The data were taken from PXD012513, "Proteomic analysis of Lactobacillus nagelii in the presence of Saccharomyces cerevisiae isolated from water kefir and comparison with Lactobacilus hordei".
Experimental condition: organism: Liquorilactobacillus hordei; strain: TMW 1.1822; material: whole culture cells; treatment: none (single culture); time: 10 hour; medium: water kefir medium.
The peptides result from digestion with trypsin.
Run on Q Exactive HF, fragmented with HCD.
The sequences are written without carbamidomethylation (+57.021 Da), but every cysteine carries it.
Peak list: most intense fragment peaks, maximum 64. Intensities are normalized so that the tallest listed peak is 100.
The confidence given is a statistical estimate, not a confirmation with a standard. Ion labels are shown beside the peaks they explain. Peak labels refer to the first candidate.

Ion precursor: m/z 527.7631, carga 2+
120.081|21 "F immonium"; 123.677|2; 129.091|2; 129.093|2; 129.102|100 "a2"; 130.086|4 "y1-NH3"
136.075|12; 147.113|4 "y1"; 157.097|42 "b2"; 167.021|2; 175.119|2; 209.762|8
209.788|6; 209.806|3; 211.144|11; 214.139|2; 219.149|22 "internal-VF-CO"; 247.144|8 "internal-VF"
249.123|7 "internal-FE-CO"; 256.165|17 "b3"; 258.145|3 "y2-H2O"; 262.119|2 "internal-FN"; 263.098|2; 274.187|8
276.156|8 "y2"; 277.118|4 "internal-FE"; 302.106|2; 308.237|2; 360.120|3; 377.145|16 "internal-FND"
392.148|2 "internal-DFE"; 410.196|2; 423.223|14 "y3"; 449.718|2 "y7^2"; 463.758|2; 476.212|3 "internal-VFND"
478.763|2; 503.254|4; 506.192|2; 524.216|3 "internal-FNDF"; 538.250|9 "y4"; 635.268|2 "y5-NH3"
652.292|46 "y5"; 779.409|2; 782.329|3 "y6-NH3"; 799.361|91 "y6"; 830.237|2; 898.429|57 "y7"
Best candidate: GVVFNDFEK (confidence 0.99)
Modified residues: none | Precursor error: -1.4 ppm | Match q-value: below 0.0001 | Organism: Liquorilactobacillus hordei | Measured neutral mass: 1053.512 Da | Residues whose order the peaks leave open: G1-V2